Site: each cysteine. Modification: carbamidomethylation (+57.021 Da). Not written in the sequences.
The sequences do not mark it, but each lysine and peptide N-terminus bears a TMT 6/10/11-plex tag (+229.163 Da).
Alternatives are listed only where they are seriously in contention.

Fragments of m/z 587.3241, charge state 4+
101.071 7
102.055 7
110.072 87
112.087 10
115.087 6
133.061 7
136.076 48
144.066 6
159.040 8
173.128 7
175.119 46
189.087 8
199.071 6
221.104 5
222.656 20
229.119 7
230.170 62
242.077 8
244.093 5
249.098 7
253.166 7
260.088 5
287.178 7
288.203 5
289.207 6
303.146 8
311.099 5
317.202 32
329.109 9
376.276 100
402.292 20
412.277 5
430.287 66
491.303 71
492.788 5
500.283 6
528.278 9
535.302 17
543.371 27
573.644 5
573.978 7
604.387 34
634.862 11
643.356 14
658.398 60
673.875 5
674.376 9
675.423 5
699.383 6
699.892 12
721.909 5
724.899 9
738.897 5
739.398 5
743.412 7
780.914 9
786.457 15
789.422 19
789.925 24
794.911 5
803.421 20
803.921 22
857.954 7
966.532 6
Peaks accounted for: imm(Q) 101.071, imm(E) 102.055, imm(H) 110.072, imm(R-NH3) 112.087, imm(Y) 136.076, int. ID 229.119, tag ion 230.170, int. DQ 244.093, a(1) 289.207, b(1) 317.202, y(1) 376.276, a(2) 402.292, b(2)-H2O 412.277, b(2) 430.287, y(2) 491.303, int. ELRE 528.278, b(3) 543.371, y(3) 604.387, y(8)²⁺ 634.862, b(4) 658.398, b(9)²⁺ 674.376, y(9)²⁺ 699.383, b(10)²⁺ 738.897, b(10)²⁺ iso1 739.398, y(10)²⁺ 780.914, b(5) 786.457, b(11)-NH3²⁺ 794.911, b(11)²⁺ 803.421, b(11)²⁺ iso1 803.921
Potential peptides:
1. SIIDQYELREEHLDK (secure)
Monoisotopic mass: 2345.2633 Da
Error: +1.7 ppm
Explained intensity: 70%
Organism: Mus musculus

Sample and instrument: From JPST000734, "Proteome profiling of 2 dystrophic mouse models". The sample was taken from Mus musculus. Recorded for this sample: strain: C57BL/6 background; material: tibialis anterior muscle; health: mixed: healthy and Duchenne muscular dystrophy models; time: 80 weeks of age; multiplexed genotypes: wild type, mdx, mdx52 (3 mice each); fraction: IEF fraction 48. Digest: trypsin. Spectra were acquired by HCD fragmentation; the instrument was Q Exactive.